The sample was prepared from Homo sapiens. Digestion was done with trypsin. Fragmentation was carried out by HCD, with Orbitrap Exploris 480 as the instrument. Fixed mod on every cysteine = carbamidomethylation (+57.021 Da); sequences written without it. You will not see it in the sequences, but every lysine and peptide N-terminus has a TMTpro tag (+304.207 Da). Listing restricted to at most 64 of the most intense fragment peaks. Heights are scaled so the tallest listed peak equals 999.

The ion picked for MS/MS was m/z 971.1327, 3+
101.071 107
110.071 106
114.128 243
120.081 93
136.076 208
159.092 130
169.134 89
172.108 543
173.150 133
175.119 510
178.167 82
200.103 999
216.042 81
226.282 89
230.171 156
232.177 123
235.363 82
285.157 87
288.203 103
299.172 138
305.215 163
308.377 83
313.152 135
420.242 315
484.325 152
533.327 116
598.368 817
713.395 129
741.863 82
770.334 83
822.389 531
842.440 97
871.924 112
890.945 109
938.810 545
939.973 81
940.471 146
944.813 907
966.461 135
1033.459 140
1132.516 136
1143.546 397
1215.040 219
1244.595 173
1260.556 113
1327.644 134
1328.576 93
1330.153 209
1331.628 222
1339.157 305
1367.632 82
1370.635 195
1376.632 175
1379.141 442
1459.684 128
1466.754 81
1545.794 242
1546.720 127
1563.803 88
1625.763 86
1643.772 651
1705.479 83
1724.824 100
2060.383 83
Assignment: DLY(ph)QEWKECEEDNPVIR [99%]
PTMs: phosphorylation on Y3 | Calculated monoisotopic mass: 2910.3756 Da | Explained intensity: 26% | Bonds covered: 11 of 16 | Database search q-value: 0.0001 | Species: Homo sapiens | Order not fixed by the main ion series: Y3-E5, W6-K7, C9-E10, P14-V15
What each peak is: immonium Q at 101.071 | immonium Y at 136.076 | immonium W at 159.092 | y1 at 175.119 | immonium Y(ph) at 216.042 | y2 at 288.203 | whole tag at 305.215 | b1 at 420.242 | y4 at 484.325 | b2 at 533.327 | y5 at 598.368 | y6 at 713.395 | y7 at 842.440 | b8++ at 890.945 | y12++ at 939.973 | y12++ 13C at 940.471 | b5 at 1033.459 | y10 at 1260.556